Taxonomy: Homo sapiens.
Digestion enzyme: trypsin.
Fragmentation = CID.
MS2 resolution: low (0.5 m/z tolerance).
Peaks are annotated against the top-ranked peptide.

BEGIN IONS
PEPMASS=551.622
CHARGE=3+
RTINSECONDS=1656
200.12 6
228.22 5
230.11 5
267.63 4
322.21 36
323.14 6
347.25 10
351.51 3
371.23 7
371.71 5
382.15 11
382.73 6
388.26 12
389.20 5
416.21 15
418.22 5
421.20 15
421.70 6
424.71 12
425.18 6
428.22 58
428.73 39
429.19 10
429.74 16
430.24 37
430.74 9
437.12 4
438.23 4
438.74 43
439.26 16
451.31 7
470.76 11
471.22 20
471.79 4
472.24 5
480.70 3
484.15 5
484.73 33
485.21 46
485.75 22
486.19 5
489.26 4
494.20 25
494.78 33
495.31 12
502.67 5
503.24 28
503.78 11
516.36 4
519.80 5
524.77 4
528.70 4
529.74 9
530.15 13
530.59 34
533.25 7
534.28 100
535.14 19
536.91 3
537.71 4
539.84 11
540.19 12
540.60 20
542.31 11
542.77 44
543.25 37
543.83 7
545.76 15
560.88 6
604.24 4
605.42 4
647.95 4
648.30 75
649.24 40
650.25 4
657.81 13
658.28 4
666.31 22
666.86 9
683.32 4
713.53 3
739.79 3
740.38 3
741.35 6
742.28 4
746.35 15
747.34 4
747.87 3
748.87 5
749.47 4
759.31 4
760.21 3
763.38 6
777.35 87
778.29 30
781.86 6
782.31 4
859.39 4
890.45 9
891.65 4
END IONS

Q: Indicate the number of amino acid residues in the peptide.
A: Peptide length = 11 residues.

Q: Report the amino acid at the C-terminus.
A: Arginine, R.

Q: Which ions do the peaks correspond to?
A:
ion	m/z
y2	322.21
b4++	382.15
b5++	438.74
b6++	503.78
y4	534.28
y4 isotope	535.14
precursor-H2O+++	545.76
y5	648.30
y5 isotope	649.24
b9++	666.31
b4-NH3	746.35
b4-NH3 isotope	747.34
b4	763.38
y6	777.35
y6 isotope	778.29
y7	890.45

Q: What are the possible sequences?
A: TK(tmtpro)DNLENPDFR [almost certain, 99%]

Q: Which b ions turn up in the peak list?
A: b4, b5, b6 and b9.

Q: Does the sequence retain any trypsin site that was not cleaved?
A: Yes, 1: after K2.

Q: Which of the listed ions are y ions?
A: y2, y4, y5, y6 and y7.

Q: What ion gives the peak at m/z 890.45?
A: Identity of m/z 890.45: y7 - the last 7 residues (LENPDFR), charge 1+.